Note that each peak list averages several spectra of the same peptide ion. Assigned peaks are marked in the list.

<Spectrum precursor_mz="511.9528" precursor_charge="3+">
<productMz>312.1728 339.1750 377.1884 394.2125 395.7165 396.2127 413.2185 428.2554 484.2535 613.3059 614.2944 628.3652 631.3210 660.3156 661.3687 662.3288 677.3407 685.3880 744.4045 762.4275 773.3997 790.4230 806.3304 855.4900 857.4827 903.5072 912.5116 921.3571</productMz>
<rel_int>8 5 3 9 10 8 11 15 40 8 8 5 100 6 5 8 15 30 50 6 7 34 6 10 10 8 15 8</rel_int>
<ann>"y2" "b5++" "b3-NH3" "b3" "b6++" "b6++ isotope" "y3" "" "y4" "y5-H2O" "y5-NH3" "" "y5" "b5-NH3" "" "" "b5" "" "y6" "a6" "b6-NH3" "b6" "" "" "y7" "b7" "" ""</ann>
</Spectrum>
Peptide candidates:
#1 KHQPWLIFATHR | very high
Explained intensity: 78%
Bond coverage: 7 of 11
Order taken from the database: K1-Q3, P4-W5, H11-R12

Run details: organism=Zea mays. MS/MS fragmentation: CID.